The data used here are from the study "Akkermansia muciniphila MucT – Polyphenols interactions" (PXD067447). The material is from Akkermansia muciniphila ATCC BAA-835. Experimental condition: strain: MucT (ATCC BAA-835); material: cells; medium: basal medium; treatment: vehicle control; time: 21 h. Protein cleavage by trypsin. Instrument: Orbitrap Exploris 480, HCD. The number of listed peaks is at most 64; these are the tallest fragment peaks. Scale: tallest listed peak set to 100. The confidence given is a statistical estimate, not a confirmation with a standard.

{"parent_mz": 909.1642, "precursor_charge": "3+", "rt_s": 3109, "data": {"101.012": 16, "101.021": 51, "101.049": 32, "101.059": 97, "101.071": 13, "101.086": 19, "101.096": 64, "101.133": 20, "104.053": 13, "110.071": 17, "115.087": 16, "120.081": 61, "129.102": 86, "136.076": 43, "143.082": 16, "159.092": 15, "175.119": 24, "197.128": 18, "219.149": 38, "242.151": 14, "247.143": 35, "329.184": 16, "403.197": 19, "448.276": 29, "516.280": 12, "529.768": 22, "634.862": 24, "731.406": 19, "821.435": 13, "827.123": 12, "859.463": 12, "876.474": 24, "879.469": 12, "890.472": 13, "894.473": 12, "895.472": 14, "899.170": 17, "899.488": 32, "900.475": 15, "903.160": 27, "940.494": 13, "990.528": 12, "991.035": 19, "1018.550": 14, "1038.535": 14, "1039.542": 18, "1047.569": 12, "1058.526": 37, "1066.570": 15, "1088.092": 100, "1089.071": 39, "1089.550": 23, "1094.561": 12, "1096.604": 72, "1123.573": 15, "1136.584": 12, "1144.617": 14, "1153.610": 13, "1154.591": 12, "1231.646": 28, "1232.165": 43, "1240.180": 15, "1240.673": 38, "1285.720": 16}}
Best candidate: VFSSLPIEEIRGELMEALRVPSPR - 60%; something else - 40%
Neutral mass: 2724.471 Da
Labelled peaks: 175.119 -> y1, 448.276 -> y8²⁺, 634.862 -> y11²⁺, 1096.604 -> y19²⁺, 1240.180 -> y22²⁺, 247.143 -> b2, 1039.542 -> y18-NH3²⁺, 1088.092 -> y19-NH3²⁺, 1144.617 -> y20-NH3²⁺, 1231.646 -> y22-NH3²⁺, 403.197 -> b4-H2O, 516.280 -> b5-H2O, 219.149 -> a2, 903.160 -> precursor-H2O³⁺, 104.053 -> immonium M, 120.081 -> immonium F, 1240.673 -> y22²⁺+i